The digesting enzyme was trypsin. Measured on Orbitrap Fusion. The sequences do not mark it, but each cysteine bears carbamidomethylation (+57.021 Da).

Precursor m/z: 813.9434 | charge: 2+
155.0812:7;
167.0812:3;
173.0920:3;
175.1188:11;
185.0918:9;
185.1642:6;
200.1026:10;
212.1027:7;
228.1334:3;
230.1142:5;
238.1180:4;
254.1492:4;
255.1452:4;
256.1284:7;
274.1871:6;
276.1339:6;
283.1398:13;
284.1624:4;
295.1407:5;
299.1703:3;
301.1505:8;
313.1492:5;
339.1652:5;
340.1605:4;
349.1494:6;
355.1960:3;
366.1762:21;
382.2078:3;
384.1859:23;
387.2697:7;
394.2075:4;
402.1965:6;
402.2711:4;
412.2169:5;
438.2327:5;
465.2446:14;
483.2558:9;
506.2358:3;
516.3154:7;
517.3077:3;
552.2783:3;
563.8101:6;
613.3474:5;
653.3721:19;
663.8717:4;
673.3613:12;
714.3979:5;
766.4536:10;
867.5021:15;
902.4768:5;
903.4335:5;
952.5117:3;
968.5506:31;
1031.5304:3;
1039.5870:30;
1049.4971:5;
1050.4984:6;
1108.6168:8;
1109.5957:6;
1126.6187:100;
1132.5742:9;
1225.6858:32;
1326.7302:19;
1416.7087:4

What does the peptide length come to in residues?
The peptide has 16 residues.

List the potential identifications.
- AGATTVSATTLHEIVR (0.99)

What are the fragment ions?
175.1188 y1, 274.1871 y2, 387.2697 y3, 516.3154 y4, 653.3721 y5, 766.4536 y6, 867.5021 y7, 968.5506 y8, 1039.5870 y9, 1126.6187 y10, 563.8101 y10^2, 1225.6858 y11, 613.3474 y11^2, 1326.7302 y12, 663.8717 y12^2, 714.3979 y13^2, 200.1026 b3, 301.1505 b4, 402.1965 b5, 1108.6168 y10-H2O, 1109.5957 y10-NH3, 283.1398 b4-H2O, 384.1859 b5-H2O, 483.2558 b6-H2O, 155.0812 int(AT-H2O), 173.0920 int(AT), 212.1027 int(GAT-H2O), 230.1142 int(GAT)